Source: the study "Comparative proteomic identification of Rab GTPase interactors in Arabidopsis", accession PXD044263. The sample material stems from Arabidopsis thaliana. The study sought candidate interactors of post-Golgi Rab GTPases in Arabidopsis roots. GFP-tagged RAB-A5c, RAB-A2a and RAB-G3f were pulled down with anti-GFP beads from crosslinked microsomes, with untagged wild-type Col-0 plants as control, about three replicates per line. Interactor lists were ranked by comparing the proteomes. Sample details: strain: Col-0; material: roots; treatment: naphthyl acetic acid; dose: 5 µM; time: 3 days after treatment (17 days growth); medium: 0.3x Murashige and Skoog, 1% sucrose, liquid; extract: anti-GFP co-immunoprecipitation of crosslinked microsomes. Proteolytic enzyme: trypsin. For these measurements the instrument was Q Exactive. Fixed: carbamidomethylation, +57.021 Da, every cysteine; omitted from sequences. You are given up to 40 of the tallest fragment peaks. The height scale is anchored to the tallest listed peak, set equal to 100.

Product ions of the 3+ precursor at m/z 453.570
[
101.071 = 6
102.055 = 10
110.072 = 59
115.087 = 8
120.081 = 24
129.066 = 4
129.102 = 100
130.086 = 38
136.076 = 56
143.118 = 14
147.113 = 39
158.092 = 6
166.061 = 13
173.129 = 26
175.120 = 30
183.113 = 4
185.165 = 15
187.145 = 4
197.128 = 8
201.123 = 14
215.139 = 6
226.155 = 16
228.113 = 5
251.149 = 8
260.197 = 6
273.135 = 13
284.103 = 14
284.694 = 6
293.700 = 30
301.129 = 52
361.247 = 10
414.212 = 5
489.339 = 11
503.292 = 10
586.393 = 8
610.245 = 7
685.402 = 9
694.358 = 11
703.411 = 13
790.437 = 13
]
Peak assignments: imm E (102.055), imm H (110.072), y1-H2O (129.102), y1-NH3 (130.086), imm Y (136.076), y1 (147.113), int TL-CO (187.145), int TL-H2O (197.128), int TL (215.139), int PK (226.155), int HL (251.149), y2 (260.197), a2 (273.135), y5-H2O++ (284.694), y5++ (293.700), b2 (301.129), y3 (361.247), b3 (414.212), y4 (489.339), y5 (586.393)
Best hit: YHLDEDPKTLK
Probability: 0.99
Modifications: none
Matched intensity: 66%
Measured neutral mass: 1357.688 Da
Order not shown by the fragments: Y1-H2, D4-D6